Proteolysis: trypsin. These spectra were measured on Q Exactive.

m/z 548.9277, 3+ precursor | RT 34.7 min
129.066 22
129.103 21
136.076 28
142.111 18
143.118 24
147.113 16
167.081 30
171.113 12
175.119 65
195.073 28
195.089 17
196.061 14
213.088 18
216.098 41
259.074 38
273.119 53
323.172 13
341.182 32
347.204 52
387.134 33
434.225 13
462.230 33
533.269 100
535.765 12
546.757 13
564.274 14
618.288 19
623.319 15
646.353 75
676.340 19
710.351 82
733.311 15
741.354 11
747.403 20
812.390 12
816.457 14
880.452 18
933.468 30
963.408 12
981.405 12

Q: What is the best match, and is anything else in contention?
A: EM(+15.99)QLGHGETIADTAR (confidence 0.99)

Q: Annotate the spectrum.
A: y5 533.269 | y6 646.353 | y1 175.119 | y3 347.204 | b2-18 259.074 | y4 462.230 | b3-18 387.134 | y9 933.468 | internal LG-28 143.118 | y7 747.403 | y13-17^2 676.340 | b2-64 213.088 | internal GH 195.089 | y11^2 564.274 | y10^2 535.765 | internal LG 171.113 | b9-18 981.405

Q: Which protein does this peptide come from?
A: Ornithine carbamoyltransferase (argF, A1B3N7), residues 81 to 95.

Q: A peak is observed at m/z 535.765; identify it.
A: The signal at m/z 535.765 corresponds to y10^2, namely the last 10 residues (HGETIADTAR), charge 2+.

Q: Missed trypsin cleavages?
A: No, none.

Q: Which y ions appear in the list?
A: y1, y3, y4, y5, y6, y7, y9, y10 and y11.